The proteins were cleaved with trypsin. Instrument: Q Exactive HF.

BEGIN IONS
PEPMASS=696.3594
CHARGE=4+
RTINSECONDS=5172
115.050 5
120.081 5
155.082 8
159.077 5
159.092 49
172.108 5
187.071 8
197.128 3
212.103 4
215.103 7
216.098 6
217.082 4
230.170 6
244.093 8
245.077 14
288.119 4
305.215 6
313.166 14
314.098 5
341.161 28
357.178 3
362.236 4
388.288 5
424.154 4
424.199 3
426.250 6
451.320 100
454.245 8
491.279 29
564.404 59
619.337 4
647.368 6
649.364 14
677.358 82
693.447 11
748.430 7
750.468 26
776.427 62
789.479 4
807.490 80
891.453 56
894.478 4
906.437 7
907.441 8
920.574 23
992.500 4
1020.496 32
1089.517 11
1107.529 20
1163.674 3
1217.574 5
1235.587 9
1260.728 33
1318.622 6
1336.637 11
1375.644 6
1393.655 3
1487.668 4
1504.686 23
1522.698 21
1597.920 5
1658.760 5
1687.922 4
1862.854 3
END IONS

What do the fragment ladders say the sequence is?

In neutral form, the 4+ precursor at m/z 696.3594 has a mass of 2781.408 Da.

The y ladder begins at 19.018 (water plus a proton) and is read from the C-terminus:
y1 451.320: +432.302 = K(+304.21)
y2 564.404: +113.084 = L/I
y3 693.447: +129.043 = E
y4 750.468: +57.021 = G
y5 807.490: +57.022 = G
y6 920.574: +113.084 = L/I
y8 1163.674: +243.100 = possibly D + Q, or E + N, or G + W
y9 1260.728: +97.054 = P
MH+ exceeds the last y ion by 1521.69, corresponding to a gap, not read here

b series, N-terminal end first, starting from the mass of a proton (1.007):
b1 362.236: +361.229 = G with the terminal +304.21
b2 491.279: +129.043 = E
b3 677.358: +186.079 = W
b4 776.427: +99.069 = V
b5 891.453: +115.026 = D
b6 1020.496: +129.043 = E
b7 1107.529: +87.033 = S
b8 1235.587: +128.058 = Q
b9 1336.637: +101.050 = T
b10 1393.655: +57.018 = G
b11 1522.698: +129.043 = E
b 1862.854: +340.156 = a gap, not read here

These steps get as far as [TMTpro]-GEWVDESQTGEP[243.100 Da]LGGELK[TMTpro], leaving the gaps open. L stands for leucine or isoleucine, which have the same mass.

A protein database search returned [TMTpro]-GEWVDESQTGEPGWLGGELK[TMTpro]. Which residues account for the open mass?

243.100 = GW (calculated 243.101)
Calculated mass 2781.411 Da; observed 2781.408 Da.

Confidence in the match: 99%
Labelled peaks: 451.320 [y1], 564.404 [y2], 693.447 [y3], 750.468 [y4], 807.490 [y5], 920.574 [y6], 1163.674 [y8], 1260.728 [y9], 362.236 [b1], 491.279 [b2], 677.358 [b3], 776.427 [b4], 891.453 [b5], 1020.496 [b6], 1107.529 [b7], 1235.587 [b8], 1336.637 [b9], 1393.655 [b10], 1522.698 [b11], 1862.854 [b14], 789.479 [y5-H2O], 1089.517 [b7-H2O], 1217.574 [b8-H2O], 1318.622 [b9-H2O], 1375.644 [b10-H2O], 1504.686 [b11-H2O], 1658.760 [b13-H2O], 649.364 [a3], 748.430 [a4], 992.500 [a6], 115.050 [internal GG], 155.082 [internal PG], 159.077 [internal TG], 187.071 [internal GE], 215.103 [internal VD], 216.098 [internal SQ], 217.082 [internal ES], 244.093 [internal GGE], 245.077 [internal DE], 288.119 [internal TGE], 341.161 [internal PGW], 357.178 [internal LGGE], 454.245 [internal PGWL], 159.092 [Imm-W], 305.215 [cleaved tag]